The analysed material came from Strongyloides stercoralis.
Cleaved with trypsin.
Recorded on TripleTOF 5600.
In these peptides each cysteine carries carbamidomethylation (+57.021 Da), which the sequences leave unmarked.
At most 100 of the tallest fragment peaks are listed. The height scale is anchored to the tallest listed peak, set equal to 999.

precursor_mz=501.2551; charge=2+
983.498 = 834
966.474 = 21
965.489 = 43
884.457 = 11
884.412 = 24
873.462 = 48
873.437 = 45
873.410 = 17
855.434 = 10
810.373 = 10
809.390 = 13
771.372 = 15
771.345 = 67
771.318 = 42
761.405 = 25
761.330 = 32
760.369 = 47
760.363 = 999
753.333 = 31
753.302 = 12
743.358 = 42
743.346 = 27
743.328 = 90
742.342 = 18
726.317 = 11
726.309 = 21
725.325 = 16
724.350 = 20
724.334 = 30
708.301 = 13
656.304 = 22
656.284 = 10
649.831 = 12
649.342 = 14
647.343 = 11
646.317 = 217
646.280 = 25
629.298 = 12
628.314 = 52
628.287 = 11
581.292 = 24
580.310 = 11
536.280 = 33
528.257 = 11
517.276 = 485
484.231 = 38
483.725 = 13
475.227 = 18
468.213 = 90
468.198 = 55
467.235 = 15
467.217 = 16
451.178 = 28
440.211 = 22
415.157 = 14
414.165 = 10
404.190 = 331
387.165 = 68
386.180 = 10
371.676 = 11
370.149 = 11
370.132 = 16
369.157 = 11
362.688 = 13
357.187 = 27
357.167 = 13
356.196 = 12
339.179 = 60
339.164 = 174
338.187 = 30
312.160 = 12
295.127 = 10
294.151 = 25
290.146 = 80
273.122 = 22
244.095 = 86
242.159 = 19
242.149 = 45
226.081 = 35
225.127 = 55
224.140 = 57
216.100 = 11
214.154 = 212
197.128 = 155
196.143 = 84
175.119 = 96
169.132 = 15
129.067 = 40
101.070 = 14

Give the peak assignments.
175.119 → y1
290.146 → y2
404.190 → y3
517.276 → y4
646.317 → y5
760.363 → y6
873.437 → y7
242.149 → b2
356.196 → b3
273.122 → y2-NH3
386.180 → y3-H2O
387.165 → y3-NH3
628.314 → y5-H2O
629.298 → y5-NH3
742.342 → y6-H2O
743.328 → y6-NH3
371.676 → y6-H2O^2
855.434 → y7-H2O
224.140 → b2-H2O
225.127 → b2-NH3
338.187 → b3-H2O
339.164 → b3-NH3
467.217 → b4-H2O
468.213 → b4-NH3
580.310 → b5-H2O
581.292 → b5-NH3
809.390 → b7-H2O
810.373 → b7-NH3
101.070 → a1
214.154 → a2
216.100 → int(NE-CO)
226.081 → int(NE-H2O)
244.095 → int(NE)

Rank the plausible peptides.
1. QINELNDR, 99%

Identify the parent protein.
Myosin-3 (A0AAF5I395), residues 940 to 947 (not unique: other genes encoding it, 1).

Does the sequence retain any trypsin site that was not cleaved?
Missed cleavages: none.

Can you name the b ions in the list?
b2 and b3.

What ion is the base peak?
The peak at m/z 760.363 is the ion y6, which here means the last 6 residues (NELNDR), charge 1+.